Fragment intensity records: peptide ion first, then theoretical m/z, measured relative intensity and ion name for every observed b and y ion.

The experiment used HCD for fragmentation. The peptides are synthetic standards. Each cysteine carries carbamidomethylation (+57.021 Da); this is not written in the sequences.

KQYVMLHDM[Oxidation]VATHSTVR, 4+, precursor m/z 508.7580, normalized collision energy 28
175.1190 3 y1
257.1608 3 b2
274.1874 1 y2
300.1666 7 y5 2+
375.2350 4 y3
386.2090 1 y7 2+
423.8717 5 y11 3+
435.7432 1 y8 2+
450.7416 1 b7 2+
461.5663 1 y12 3+
462.2671 22 y4
505.2465 11 y13 3+
508.2551 47 b8 2+
509.2609 100 y9 2+
519.2925 2 b4
524.2550 2 b13 3+
538.2693 4 y14 3+
553.2657 1 b14 3+
566.7744 7 y10 2+
581.7728 3 b9 2+
586.9482 1 b15 3+
592.6238 15 y15 3+
599.3260 5 y5
631.3070 2 b10 2+
635.3038 16 y11 2+
635.3099 16 y16 3+
650.3331 3 b5
666.8256 3 b11 2+
691.8459 3 y12 2+
700.3737 5 y6
717.3494 5 b12 2+
757.3661 8 y13 2+
763.4171 4 b6
771.4108 4 y7
806.9003 4 y14 2+

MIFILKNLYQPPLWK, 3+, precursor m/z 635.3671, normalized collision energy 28
147.1128 5 y1
245.1318 39 b2
320.6945 11 y5 2+
333.1921 8 y2
392.2002 13 b3
446.2762 1 y3
487.2988 1 b8 2+
505.2843 5 b4
543.3289 8 y4
568.8304 1 b9 2+
618.3683 2 b5
632.8597 1 b10 2+
640.3817 85 y5
643.8664 12 y10 2+
700.4084 22 y11 2+
746.4633 2 b6
756.9505 17 y12 2+
768.4403 10 y6
830.4847 100 y13 2+
860.5063 6 b7
879.4942 1 b14 2+
887.0267 10 y14 2+
931.5036 11 y7
973.5903 8 b8
1044.5876 4 y8
1136.6537 3 b9
1158.6306 13 y9
1264.7123 1 b10
1286.7256 3 y10
1399.8097 2 y11

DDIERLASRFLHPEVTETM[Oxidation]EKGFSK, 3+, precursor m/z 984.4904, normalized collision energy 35
147.1128 36 y1
234.1448 51 y2
381.2133 23 y3
438.2347 100 y4
528.7753 16 b9 2+
566.3297 26 y5
629.2889 12 b5
695.3723 12 y6
727.3810 72 b12 2+
840.4286 43 b14 2+
889.9628 22 b15 2+
940.4867 15 b16 2+
1005.0080 50 b17 2+
1055.5319 24 b18 2+
1129.0496 14 b19 2+
1162.0912 56 y20 2+

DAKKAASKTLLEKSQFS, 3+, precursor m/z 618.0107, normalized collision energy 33
106.0499 35 y1
187.0713 27 b2
253.1183 64 y2
315.1663 13 b3
381.1768 5 y3
400.7349 100 b8 2+
443.2613 23 b4
451.2587 74 b9 2+
468.2089 5 y4
507.8008 72 b10 2+
514.2984 27 b5
564.3428 43 b11 2+
585.3355 25 b6
590.8323 5 y10 2+
596.3038 37 y5
628.8641 31 b12 2+
634.3483 4 y11 2+
669.8668 5 y12 2+
672.3675 28 b7
692.9116 16 b13 2+
705.3854 40 y13 2+
725.3464 55 y6
736.4276 9 b14 2+
769.4329 46 y14 2+
800.4568 66 b15 2+
800.4625 66 b8
833.4803 5 y15 2+
838.4305 67 y7
873.9911 8 b16 2+
901.5101 7 b9
951.5146 28 y8
1014.5942 4 b10
1052.5623 13 y9

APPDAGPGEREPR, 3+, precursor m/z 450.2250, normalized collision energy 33
169.0972 22 b2
175.1190 11 y1
272.1717 47 y2
420.7198 3 y7 2+
449.2305 6 y8 2+
484.7491 58 y9 2+
542.2625 31 y10 2+
590.7889 100 y11 2+
606.2882 3 b7